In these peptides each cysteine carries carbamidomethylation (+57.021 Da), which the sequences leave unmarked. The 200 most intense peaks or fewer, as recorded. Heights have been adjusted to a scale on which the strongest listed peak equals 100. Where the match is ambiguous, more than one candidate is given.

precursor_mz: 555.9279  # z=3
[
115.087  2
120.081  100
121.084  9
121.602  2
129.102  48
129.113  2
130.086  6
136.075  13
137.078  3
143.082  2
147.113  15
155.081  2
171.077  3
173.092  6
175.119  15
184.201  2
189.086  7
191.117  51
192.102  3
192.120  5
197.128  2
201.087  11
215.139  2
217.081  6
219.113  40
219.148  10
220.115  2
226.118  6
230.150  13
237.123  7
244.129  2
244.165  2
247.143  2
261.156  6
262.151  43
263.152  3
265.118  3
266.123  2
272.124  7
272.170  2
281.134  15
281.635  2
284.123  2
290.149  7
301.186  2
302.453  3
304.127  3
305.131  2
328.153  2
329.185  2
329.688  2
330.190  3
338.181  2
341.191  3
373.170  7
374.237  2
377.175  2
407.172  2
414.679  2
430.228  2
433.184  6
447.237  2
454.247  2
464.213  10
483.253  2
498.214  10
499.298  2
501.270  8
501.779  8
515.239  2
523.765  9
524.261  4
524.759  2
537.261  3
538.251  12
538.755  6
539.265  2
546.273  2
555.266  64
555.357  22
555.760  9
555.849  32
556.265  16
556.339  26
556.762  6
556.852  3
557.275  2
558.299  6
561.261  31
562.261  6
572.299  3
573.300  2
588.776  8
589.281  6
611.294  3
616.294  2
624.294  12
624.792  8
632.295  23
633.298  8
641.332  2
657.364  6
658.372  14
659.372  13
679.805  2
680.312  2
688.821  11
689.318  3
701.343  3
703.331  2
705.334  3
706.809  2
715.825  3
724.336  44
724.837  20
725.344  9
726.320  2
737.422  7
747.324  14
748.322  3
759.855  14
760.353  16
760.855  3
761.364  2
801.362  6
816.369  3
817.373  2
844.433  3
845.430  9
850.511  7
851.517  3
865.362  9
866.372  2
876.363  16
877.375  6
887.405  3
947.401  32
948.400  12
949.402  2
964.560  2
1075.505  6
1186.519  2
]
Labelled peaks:
ion	m/z
y1	175.119
y2	262.151
y3	377.175
y4	464.213
y5	561.261
y5++	281.134
y6	632.295
y7	747.324
y8	876.363
y9	947.401
y10	1075.505
y10++	538.251
y11++	588.776
y12++	624.294
y13++	688.821
y14++	724.336
y15++	759.855
b2	219.113
b3	290.149
y5-H2O++	272.124
y13-H2O++	679.805
y13-NH3++	680.312
y14-NH3++	715.825
a2	191.117
int AA-CO	115.087
int AA	143.082
int AT-H2O	155.081
int AT	173.092
int AE	201.087
int TK	230.150
int DAP	284.123
int ATK	301.186
int AEAT	373.170
int EATK	430.228
F immonium	120.081
R immonium	129.113
F immonium isotope	121.084
a2 isotope	192.120
b2 isotope	220.115
y2 isotope	263.152
y5++ isotope	281.635
y10++ isotope	538.755
y5 isotope	562.261
y11++ isotope	589.281
y12++ isotope	624.792
y6 isotope	633.298
y13++ isotope	689.318
y14++ isotope	724.837
y14++ 2nd isotope	725.344
y7 isotope	748.322
y15++ isotope	760.353
y15++ 2nd isotope	760.855
y9 isotope	948.400
y9 2nd isotope	949.402
Peptide: FAAEATKAEDAPSDSR
Confidence: very strong
Modified residues: none
Calculated monoisotopic mass: 1664.7642 Da
Bond coverage: 15 of 15
From protein: Hsp70 binding protein (100122338, A0A7M7IUG2)
Organism: Nasonia vitripennis

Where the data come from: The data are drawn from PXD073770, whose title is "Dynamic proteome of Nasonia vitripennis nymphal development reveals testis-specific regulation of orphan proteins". Sample organism: Nasonia vitripennis. The digest was prepared with trypsin. The measurements were made on Q Exactive HF.